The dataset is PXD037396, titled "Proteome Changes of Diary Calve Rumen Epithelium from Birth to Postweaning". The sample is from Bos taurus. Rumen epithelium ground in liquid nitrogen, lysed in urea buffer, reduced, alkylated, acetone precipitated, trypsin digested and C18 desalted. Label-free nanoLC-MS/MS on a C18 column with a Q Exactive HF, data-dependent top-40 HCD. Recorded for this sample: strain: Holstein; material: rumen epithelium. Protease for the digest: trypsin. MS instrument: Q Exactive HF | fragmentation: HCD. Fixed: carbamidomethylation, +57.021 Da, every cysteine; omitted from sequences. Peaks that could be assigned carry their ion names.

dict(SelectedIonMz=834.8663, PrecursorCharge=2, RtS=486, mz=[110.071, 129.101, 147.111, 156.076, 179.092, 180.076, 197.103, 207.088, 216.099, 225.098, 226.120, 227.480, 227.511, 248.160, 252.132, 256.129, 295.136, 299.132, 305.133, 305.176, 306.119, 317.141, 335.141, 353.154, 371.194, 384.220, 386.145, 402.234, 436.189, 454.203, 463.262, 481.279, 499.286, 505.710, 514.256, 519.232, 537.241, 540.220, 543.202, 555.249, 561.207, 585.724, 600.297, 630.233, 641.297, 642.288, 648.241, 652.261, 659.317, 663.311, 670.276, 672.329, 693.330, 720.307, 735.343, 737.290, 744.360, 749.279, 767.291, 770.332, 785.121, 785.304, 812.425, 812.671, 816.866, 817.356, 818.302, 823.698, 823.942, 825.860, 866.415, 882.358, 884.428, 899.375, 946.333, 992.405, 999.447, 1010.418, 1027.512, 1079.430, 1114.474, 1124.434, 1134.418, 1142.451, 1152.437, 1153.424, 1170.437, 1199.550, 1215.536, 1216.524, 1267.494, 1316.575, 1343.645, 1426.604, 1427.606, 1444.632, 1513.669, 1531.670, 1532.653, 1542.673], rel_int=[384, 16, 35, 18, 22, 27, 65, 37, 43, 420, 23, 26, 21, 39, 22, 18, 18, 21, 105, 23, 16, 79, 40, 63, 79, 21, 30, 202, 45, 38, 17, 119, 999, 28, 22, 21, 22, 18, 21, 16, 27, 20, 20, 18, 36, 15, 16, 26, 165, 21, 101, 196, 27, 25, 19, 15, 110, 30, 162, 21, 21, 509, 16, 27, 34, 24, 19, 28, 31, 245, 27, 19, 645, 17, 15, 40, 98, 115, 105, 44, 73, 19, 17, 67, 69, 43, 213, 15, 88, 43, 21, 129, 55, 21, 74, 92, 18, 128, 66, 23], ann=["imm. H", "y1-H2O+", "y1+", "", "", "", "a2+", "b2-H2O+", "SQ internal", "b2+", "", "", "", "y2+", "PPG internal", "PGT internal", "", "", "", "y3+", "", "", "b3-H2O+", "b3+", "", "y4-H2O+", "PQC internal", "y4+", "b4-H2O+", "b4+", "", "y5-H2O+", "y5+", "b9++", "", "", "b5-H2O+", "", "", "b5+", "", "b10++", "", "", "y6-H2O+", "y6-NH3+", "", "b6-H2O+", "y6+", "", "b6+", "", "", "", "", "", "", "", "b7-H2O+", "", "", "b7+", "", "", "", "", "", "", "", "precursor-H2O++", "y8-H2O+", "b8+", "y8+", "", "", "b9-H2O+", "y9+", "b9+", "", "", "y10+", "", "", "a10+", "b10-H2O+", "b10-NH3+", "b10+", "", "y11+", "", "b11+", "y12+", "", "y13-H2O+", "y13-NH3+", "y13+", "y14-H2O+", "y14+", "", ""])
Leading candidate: HSQTTDDPQCPPGTK, 99%
Elemental formula: C67H105N21O27S
Precursor error: -1.7 ppm
Share of listed intensity explained: 78%
Bond coverage: 14 of 14
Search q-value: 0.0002
From protein: Collagen alpha-1(IV) chain (COL4A1, Q7SIB2)
Organism: Bos taurus
Precursor neutral mass: 1667.718 Da